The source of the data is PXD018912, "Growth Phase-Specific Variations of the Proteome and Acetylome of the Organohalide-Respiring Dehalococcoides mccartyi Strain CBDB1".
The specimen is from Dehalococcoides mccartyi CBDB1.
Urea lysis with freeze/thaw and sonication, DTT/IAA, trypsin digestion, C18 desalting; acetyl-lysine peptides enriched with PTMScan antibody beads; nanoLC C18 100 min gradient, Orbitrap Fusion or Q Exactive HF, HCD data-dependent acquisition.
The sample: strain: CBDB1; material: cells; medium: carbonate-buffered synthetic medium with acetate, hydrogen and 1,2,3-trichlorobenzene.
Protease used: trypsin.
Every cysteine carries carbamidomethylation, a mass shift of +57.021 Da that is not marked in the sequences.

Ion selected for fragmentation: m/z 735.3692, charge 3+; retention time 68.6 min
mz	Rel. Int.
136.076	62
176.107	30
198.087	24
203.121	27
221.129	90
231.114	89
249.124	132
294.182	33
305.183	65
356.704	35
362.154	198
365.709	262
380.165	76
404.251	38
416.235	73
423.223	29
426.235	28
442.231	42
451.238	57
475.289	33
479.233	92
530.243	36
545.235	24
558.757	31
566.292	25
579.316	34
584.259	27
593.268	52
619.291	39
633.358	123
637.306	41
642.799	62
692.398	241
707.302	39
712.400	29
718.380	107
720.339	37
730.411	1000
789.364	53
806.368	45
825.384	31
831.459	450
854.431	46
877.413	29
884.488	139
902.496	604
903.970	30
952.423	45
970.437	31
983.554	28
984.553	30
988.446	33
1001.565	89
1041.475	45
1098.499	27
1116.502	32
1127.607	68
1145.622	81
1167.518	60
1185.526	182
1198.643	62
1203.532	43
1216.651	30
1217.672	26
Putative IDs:
* FTMVGTTSYAGSVATPGTAVGTK - confident
Molecular formula: C96H154N24O33S | Explained intensity: 81% | Bonds covered: 16 of 22 | From protein: Conserved domain protein (cbdbA1368, A0A916NZY3) | Residues: 715-737 | Organism: Dehalococcoides mccartyi | Measured neutral mass: 2203.086 Da | Order not fixed by the main ion series: F1-T2, G5-T6, T7-S8, G17-T18, G21-K23
Marked peaks: 136.076 = Imm-Y | 221.129 = a2 | 231.114 = b2-H2O | 249.124 = b2 | 305.183 = y3 | 356.704 = y8-H2O^2 | 362.154 = b3-H2O | 365.709 = y8^2 | 380.165 = b3 | 404.251 = y4 | 416.235 = y9^2 | 426.235 = int(PGTAV) | 451.238 = a4 | 475.289 = y5 | 479.233 = b4 | 619.291 = b6-H2O | 633.358 = y7 | 637.306 = b6 | 712.400 = y8-H2O | 720.339 = b7-H2O | 730.411 = y8 | 825.384 = b8 | 831.459 = y9 | 854.431 = y19-H2O^2 | 884.488 = y10-H2O | 902.496 = y10 | 903.970 = y20-H2O^2 | 970.437 = b9-H2O | 983.554 = y11-H2O | 984.553 = y11-H2O 13C | 988.446 = b9 | 1001.565 = y11 | 1041.475 = b10-H2O | 1098.499 = b11-H2O | 1116.502 = b11 | 1127.607 = y13-H2O | 1145.622 = y13 | 1185.526 = b12-H2O | 1198.643 = y14-H2O | 1203.532 = b12 | 1216.651 = y14